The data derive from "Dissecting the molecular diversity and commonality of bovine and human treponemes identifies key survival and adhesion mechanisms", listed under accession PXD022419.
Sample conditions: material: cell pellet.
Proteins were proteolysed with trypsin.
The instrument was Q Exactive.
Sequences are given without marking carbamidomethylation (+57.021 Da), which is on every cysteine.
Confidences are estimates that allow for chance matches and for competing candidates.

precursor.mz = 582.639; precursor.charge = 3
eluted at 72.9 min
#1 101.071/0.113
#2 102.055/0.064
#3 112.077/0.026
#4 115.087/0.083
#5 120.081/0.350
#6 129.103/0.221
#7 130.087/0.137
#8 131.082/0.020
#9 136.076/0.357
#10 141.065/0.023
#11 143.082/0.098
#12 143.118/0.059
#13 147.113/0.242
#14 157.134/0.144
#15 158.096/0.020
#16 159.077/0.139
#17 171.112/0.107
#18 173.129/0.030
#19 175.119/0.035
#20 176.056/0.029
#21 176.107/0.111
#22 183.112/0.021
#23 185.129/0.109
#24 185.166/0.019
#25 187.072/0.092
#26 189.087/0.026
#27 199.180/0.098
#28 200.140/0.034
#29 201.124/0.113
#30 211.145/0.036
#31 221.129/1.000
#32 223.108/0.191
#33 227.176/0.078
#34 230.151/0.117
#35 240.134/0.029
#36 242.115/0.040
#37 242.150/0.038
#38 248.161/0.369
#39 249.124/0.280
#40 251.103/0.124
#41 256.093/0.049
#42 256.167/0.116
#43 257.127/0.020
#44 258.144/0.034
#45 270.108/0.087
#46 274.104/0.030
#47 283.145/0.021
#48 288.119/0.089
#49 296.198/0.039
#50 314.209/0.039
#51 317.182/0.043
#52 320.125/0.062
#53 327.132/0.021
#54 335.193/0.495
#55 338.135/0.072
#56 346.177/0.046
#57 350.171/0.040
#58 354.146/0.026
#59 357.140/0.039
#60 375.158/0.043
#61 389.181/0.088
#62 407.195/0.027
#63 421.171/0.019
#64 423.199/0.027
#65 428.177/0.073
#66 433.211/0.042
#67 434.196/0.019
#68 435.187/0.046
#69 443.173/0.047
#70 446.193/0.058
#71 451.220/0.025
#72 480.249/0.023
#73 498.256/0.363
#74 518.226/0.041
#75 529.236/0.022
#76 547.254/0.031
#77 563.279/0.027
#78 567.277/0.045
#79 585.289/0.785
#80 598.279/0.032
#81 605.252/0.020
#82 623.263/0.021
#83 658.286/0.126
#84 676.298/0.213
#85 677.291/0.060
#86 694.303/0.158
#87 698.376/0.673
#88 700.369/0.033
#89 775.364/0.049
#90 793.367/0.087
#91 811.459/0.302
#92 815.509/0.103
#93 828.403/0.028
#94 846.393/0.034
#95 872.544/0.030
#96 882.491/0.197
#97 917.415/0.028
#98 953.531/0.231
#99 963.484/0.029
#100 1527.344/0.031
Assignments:
147.11 → y1+ +K
248.16 → y2+ +T
335.19 → y3+ +S
498.26 → y4+ +Y
585.29 → y5+ +S
698.38 → y6+ +L
811.46 → y7+ +L
882.49 → y8+ +A
953.53 → y9+ +A
249.12 → b2+ +TF
350.17 → b3+ +T
407.20 → b4+ +G
623.26 → b6+ +ES
694.30 → b7+ +A
793.37 → b8+ +V
129.10 → y1-H2O+
130.09 → y1-NH3+
230.15 → y2-H2O+
317.18 → y3-H2O+
480.25 → y4-H2O+
567.28 → y5-H2O+
389.18 → b4-H2O+
518.23 → b5-H2O+
605.25 → b6-H2O+
676.30 → b7-H2O+
775.36 → b8-H2O+
846.39 → b9-H2O+
221.13 → a2+
115.09 → int. AA-CO
131.08 → int. TG-CO
141.07 → int. TG-H2O
143.08 → int. AA
143.12 → int. AV-CO
157.13 → int. AL-CO
159.08 → int. TG
171.11 → int. AV
173.13 → int. LS-CO
183.11 → int. LS-H2O
185.13 → int. AL
187.07 → int. GE
189.09 → int. ST
199.18 → int. LL-CO
201.12 → int. LS
223.11 → int. SY-CO
227.18 → int. LL
240.13 → int. SAV-H2O
242.15 → int. AVA
251.10 → int. SY
256.09 → int. GES-H2O
256.17 → int. AAL
258.14 → int. SAV
270.11 → int. TGE-H2O
274.10 → int. GES
288.12 → int. TGE
296.20 → int. LLS-H2O
314.21 → int. LLS
320.13 → int. SYS-H2O
338.14 → int. SYS
435.19 → int. FTGE
451.22 → int. LSYS
102.06 → Imm-E
120.08 → Imm-F
136.08 → Imm-Y
Hits:
1) TFTGESAVAALLSYSTK (99%)
Modified residues: none
Calculated monoisotopic mass: 1744.8883 Da
Bond coverage: 14 of 16
From protein: Phosphate acetyltransferase (pta, A0A0B7GS72)
Location: 198-214
Stretches of unproven order: T1-F2, E5-S6